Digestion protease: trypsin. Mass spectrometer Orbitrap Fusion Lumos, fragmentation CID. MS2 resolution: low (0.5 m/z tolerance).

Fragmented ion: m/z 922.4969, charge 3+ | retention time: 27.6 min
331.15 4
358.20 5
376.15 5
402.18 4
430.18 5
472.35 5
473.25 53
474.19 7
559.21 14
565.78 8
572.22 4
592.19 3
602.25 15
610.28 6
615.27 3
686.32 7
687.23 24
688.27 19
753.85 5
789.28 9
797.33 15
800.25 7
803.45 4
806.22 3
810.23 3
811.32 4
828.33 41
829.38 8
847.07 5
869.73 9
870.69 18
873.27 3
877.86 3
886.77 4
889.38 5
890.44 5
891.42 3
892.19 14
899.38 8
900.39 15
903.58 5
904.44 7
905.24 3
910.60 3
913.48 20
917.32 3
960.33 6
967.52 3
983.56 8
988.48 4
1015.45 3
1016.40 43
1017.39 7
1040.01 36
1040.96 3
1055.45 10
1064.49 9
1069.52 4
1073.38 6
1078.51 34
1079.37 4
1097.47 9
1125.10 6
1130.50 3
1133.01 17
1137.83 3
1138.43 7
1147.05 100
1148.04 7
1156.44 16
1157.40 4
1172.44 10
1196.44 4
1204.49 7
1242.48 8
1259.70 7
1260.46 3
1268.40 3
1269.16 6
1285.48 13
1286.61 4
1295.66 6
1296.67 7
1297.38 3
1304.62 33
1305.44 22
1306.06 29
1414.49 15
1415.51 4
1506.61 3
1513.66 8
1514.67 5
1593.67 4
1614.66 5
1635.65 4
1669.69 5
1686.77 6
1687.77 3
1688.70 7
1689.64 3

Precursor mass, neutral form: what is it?
A neutral mass of 2764.469 Da follows from (m/z − 1.00728) × 3.

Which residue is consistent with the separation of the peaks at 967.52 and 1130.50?
The peaks are 162.98 apart, matching tyrosine (Y) with residue mass 163.06.

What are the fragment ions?
ion	m/z
y1+	376.15
y3+	610.28
y4+	967.52
y5+	1130.50
y5++	565.78
y9+	1593.67
y10++	847.07
y11++	903.58
y12++	983.56
y13++	1040.01
y14++	1097.47
b3+	572.22
b4+	687.23
b5+	800.25
b6+	960.33
b7+	1073.38
b8+	1172.44
b12+	1635.65
b13++	900.39
b14++	1078.51
b7-H2O+	1055.45
y2+ or b2+	473.25
y9++ or b16+++	797.33
y15++ or b15++	1147.05
b9-NH3+ or y6-NH3+	1242.48

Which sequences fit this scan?
[TMT6plex]-QDVDLC[Carbamidomethyl]LVSSC[Carbamidomethyl]EYK[TMT6plex]HPK[TMT6plex] - almost certain, 99%